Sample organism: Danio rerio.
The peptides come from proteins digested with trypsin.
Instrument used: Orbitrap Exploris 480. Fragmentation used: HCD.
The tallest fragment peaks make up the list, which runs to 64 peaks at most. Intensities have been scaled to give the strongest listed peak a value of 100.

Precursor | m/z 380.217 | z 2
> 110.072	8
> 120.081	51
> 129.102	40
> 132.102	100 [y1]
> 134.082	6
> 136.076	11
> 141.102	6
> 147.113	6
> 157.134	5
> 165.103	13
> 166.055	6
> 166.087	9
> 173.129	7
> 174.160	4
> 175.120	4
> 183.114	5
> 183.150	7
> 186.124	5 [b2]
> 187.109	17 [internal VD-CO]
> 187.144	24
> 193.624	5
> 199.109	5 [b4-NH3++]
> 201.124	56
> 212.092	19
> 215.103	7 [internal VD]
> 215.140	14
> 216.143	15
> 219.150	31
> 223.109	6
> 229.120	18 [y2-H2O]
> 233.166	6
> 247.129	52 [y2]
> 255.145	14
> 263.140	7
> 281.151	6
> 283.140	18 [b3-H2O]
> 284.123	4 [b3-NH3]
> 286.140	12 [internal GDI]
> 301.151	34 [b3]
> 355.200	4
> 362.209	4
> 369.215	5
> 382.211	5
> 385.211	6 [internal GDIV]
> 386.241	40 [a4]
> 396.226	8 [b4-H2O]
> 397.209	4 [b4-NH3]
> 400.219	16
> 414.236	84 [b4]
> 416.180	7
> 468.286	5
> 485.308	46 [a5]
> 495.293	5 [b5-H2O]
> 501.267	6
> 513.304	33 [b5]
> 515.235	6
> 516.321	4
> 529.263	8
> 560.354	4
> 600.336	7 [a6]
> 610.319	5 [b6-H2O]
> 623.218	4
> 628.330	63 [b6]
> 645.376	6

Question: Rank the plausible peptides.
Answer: {"KGDIVDI": "95%"}

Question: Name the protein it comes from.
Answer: Large ribosomal subunit protein eL21 (rpl21, Q6IQQ0), residues 36 to 42 (other genes whose proteins hold it: 2).

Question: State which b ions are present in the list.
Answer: b2, b3, b4, b5 and b6.

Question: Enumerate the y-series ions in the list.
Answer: y1 and y2.